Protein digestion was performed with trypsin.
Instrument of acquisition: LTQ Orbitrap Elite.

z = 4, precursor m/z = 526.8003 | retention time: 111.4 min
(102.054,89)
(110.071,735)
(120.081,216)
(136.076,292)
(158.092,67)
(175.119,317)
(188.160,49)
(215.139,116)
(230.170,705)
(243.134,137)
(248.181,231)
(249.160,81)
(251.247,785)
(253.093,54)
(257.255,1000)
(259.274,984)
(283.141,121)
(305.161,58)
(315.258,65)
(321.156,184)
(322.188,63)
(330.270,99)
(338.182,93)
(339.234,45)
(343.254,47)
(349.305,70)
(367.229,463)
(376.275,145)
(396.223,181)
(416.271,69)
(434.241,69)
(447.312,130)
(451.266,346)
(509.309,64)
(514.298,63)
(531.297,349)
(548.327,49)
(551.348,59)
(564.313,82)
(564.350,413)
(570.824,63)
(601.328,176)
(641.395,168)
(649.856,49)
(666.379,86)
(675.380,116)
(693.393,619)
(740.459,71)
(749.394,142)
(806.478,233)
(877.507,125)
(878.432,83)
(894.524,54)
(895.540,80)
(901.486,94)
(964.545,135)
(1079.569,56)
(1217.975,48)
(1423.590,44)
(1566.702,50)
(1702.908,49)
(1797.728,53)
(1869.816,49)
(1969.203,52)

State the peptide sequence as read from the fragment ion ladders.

The uncharged mass of the precursor at m/z 526.8003 (4+) is 2103.172 Da.

With water plus a proton (19.018) as the starting point, the y ladder from the C-terminus reads:
y1 175.119: +156.101 = R
y2 338.182: +163.063 = Y
y3 451.266: +113.084 = L/I
y4 564.350: +113.084 = L/I
y5 693.393: +129.043 = E
y6 806.478: +113.085 = L/I
y7 877.507: +71.029 = A
y8 964.545: +87.038 = S
y9 1079.569: +115.024 = D
MH+ minus the last y ion: 1024.61 = an unread stretch

Stepping through the b ions from the N-terminus, beginning from a proton (1.007):
b2 416.271: +415.264 = possibly S + V, after taking off the terminal +229.16
b3 531.297: +115.026 = D

From b 531.297, y 1079.569 and the neutral mass: 494.32 = possibly H + K(+229.16)

Result: <415.264>D<494.32>DSALELLYR, incomplete where a mass is shown. Any L could be I.

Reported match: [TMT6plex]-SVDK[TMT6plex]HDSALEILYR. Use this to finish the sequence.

415.264 Da is [TMT6plex]-SV, whose residues add up to 415.263.
494.32 Da is K[TMT6plex]H, whose residues add up to 494.317.
The peptide's calculated mass is 2103.173 Da.

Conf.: secure, 99%
Annotated peaks: 102.054 immonium E | 110.071 immonium H | 136.076 immonium Y | 158.092 y(1)-NH3 | 175.119 y(1) | 230.170 cleaved tag | 321.156 y(2)-NH3 | 338.182 y(2) | 416.271 b(2) | 434.241 y(3)-NH3 | 451.266 y(3) | 531.297 b(3) | 564.350 y(4) | 570.824 b(6) 2+ | 649.856 b(8) 2+ | 675.380 y(5)-H2O | 693.393 y(5) | 806.478 y(6) | 877.507 y(7) | 964.545 y(8) | 1079.569 y(9)